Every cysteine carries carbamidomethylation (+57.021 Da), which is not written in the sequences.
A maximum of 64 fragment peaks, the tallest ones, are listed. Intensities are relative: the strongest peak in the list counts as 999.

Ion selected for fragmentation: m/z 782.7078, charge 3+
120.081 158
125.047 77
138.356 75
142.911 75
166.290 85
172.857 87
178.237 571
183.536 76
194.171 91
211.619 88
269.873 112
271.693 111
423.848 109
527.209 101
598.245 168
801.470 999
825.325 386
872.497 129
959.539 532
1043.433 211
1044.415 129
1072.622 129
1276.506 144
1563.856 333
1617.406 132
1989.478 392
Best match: RYECDTFACALSAPIATMLR
Confidence: probable, 90%
Mass error: +2.1 ppm; Intensity explained: 44%; From protein: tRNA pseudouridine(55) synthase (LOC113496026, A0A7E5VRW1); Organism: Trichoplusia ni; Measured neutral mass: 2345.102 Da; Order not shown by the fragments: R1-T6, F7-A8, C9-A10, S12-A13, P14-R20
Identified fragments:
120.081 158 imm. F
125.047 77 unassigned
138.356 75 unassigned
142.911 75 unassigned
166.290 85 unassigned
172.857 87 unassigned
178.237 571 unassigned
183.536 76 unassigned
194.171 91 unassigned
211.619 88 unassigned
269.873 112 unassigned
271.693 111 unassigned
423.848 109 unassigned
527.209 101 unassigned
598.245 168 unassigned
801.470 999 y7
825.325 386 b6
872.497 129 unassigned
959.539 532 y9
1043.433 211 b8
1044.415 129 unassigned
1072.622 129 y10
1276.506 144 unassigned
1563.856 333 unassigned
1617.406 132 unassigned
1989.478 392 unassigned

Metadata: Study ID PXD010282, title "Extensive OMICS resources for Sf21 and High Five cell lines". The study's record names Spodoptera frugiperda and Trichoplusia ni. Conditions of this sample: strain: High Five; material: cells; extract: tryptic peptides, high pH reversed-phase prefractionated; method: MaxQuant Andromeda peak list, HCD FTMS. enzyme=trypsin. Fragment peaks have been charge-reduced to 1+ wherever their charge could be determined.